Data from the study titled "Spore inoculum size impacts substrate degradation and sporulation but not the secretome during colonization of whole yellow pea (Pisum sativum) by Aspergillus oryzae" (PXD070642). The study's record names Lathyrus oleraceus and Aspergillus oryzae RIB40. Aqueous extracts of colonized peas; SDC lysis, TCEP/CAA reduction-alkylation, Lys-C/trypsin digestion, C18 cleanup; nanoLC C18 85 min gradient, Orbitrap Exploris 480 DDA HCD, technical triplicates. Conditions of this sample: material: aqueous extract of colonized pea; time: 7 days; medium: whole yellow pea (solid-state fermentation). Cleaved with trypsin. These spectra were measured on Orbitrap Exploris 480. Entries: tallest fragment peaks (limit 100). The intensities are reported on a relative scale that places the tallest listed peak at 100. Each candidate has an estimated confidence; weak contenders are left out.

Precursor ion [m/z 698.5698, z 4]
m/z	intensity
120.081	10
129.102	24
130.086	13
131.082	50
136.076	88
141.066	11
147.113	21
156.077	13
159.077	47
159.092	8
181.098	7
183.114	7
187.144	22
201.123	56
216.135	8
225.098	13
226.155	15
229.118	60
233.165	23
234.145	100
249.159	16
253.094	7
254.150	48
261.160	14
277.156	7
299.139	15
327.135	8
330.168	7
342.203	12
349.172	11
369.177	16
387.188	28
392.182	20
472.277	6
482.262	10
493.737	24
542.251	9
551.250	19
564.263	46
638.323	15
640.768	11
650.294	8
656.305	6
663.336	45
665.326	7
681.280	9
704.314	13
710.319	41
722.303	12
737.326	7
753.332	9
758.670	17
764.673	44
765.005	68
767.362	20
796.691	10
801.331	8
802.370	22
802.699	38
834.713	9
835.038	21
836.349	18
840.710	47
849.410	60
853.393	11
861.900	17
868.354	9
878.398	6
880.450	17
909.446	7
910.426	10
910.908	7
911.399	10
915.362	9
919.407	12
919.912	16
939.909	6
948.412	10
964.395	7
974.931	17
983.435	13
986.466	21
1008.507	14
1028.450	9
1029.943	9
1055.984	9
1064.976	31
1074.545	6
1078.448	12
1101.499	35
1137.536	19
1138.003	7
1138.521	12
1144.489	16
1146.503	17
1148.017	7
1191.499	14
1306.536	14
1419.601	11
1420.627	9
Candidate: GTIDLYYQDHQENIN(+0.98)HWVSQDSK
ID confidence: 0.98
Alternatives: none close
Calculated monoisotopic mass: 2790.2522 Da
Matched intensity: 71%
Backbone bonds with an ion: 16 of 22
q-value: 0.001
From protein: SspA (sspA, C5H8J4)
Taxon: Aspergillus oryzae
Peak labels:
147.113: y1
234.145: y2
349.172: y3
564.263: y5
849.410: y7
986.466: y8
493.737: y8^2
1101.499: y9
551.250: y9^2
861.900: y14^2
919.407: y15^2
983.435: y16^2
1146.503: y18^2
764.673: y18^3
802.370: y19^3
840.710: y20^3
878.398: y21^3
159.077: b2
387.188: b4
663.336: b6
1064.976: b17^2
710.319: b17^3
129.102: y1-H2O
130.086: y1-NH3
216.135: y2-H2O
542.251: y9-H2O^2
656.305: y11-NH3^2
910.908: y15-NH3^2
974.931: y16-NH3^2
1138.003: y18-NH3^2
141.066: b2-H2O
254.150: b3-H2O
369.177: b4-H2O
482.262: b5-H2O
131.082: a2
201.123: ID-CO internal
225.098: DH-CO internal
229.118: ID internal
249.159: LY-CO internal
253.094: DH internal
277.156: LY internal
299.139: YY-CO internal
327.135: YY internal
330.168: TID internal
342.203: IDL internal
392.182: DLY internal
136.076: imm. Y
159.092: imm. W
765.005: y18^3 13C
802.699: y19^3 13C
919.912: y15^2 13C